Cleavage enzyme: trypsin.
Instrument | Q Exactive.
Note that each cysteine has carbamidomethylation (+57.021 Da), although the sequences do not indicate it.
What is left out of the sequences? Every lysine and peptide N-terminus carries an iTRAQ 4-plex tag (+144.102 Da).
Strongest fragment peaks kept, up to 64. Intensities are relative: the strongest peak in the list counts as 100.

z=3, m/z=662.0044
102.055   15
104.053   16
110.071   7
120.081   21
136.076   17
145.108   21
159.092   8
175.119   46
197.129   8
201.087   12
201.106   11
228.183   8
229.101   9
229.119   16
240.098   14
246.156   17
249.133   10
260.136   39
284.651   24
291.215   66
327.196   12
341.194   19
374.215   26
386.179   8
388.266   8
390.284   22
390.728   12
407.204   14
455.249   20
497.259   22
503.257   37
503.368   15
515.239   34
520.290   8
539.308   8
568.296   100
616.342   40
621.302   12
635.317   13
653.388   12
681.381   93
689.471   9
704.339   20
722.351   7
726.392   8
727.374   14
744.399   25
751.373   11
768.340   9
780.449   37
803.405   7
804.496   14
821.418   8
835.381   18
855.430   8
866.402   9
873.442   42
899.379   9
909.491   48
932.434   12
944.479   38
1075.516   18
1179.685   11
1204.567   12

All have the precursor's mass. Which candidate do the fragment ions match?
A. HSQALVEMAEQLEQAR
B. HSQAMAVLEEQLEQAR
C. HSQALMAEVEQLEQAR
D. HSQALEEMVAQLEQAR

A

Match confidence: 99%
Ion assignments:
* 102.055 = imm(E)
* 104.053 = imm(M)
* 110.071 = imm(H)
* 145.108 = cleaved tag
* 175.119 = y1
* 201.087 = int AE
* 229.119 = int VE
* 246.156 = y2
* 249.133 = b3^2+
* 284.651 = b4^2+
* 341.194 = b5^2+
* 374.215 = y3
* 390.728 = b6^2+
* 455.249 = b7^2+
* 497.259 = b3
* 503.257 = y4
* 568.296 = b4
* 616.342 = y5
* 653.388 = a5
* 681.381 = b5
* 726.392 = y6-H2O
* 727.374 = y6-NH3
* 744.399 = y6
* 780.449 = b6
* 855.430 = y7-H2O
* 873.442 = y7
* 909.491 = b7
* 944.479 = y8
* 1075.516 = y9
* 1204.567 = y10